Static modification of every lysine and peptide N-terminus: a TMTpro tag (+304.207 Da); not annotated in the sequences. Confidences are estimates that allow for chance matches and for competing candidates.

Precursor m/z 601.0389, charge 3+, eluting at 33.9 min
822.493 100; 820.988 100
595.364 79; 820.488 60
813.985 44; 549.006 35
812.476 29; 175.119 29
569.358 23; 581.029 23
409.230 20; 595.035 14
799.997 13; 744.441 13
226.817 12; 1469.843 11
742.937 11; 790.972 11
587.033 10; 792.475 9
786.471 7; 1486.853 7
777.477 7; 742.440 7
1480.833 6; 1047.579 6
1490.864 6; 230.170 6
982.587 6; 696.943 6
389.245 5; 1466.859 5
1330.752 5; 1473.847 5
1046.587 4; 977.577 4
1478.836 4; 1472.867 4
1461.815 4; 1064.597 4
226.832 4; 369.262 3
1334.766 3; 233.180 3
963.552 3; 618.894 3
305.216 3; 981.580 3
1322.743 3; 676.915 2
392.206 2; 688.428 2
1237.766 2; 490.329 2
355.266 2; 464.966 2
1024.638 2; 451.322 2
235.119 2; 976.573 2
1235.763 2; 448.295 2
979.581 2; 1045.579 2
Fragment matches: 175.119 is y1, 305.216 is tag ion, 369.262 is b1++, 389.245 is y6++, 392.206 is y3-NH3, 409.230 is y3, 448.295 is b3++, 569.358 is b5++, 595.035 is p-H2O+++, 595.364 is p-NH3+++, 618.894 is b6++, 688.428 is b7-NH3++, 696.943 is b7++, 777.477 is y6, 963.552 is y8, 1024.638 is b4, 1046.587 is y9-H2O, 1047.579 is y9-NH3, 1064.597 is y9
ID: KTGELVRPHR, confident, 99%
Elemental formula: C67[13C]14H139N21[15N]4O20 | Monoisotopic mass: 1800.0979 Da | Matched intensity: 27% | Backbone bonds with an ion: 8 of 9 | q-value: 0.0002 | Protein: Large ribosomal subunit protein bL32 (rpmF, Q6MLJ4) | Species: Bdellovibrio bacteriovorus

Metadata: Organism: Bdellovibrio bacteriovorus HD100. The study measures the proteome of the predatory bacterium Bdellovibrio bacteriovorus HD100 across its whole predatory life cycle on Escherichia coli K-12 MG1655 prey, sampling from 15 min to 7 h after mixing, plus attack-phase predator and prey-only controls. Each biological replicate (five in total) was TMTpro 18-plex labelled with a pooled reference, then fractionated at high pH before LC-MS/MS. Experimental condition: strain: HD100 and K-12 MG1655; material: cell pellet; genotype: wild type; medium: Ca/HEPES buffer. The peptides result from digestion with trypsin. MS instrument: Orbitrap Fusion Lumos.